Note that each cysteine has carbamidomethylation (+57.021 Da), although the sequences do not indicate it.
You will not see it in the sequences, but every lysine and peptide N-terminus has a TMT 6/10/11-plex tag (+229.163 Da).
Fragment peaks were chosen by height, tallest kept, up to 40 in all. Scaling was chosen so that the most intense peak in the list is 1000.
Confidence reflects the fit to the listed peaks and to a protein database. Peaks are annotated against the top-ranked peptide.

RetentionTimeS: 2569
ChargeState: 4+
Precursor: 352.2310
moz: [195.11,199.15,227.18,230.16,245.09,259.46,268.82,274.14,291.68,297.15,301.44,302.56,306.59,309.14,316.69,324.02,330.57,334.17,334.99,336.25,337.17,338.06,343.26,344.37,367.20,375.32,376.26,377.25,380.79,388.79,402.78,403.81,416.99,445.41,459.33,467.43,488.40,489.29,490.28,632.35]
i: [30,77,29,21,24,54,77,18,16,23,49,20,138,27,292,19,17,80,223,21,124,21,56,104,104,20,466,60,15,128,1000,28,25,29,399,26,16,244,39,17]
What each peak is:
ion	m/z
y1	376.26
y2	489.29
y6++	467.43
b4++	334.17
b5++	402.78
b6++	459.33
b7+++	344.37
b6+++ or y6-NH3+++	306.59
y1 isotope	377.25
y2 isotope	490.28
Top hit: RSPPHLIK
Chance of being right: 80%
Other candidates: RSPPHLLK (20%)
I/L variants: identical fragment masses.

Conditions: The origin of the sample is Mus musculus. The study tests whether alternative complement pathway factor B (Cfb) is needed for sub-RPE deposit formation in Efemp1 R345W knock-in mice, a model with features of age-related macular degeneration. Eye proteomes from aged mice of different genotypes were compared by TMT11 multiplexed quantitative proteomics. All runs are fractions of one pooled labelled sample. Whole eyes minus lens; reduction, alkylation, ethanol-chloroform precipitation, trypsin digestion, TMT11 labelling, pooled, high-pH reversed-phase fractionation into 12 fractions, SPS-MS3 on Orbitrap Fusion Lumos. Enzyme used for proteolysis: trypsin. The fragmentation method was CID, and the measurements were made on Orbitrap Fusion Lumos. MS2 resolution: low (0.5 m/z tolerance).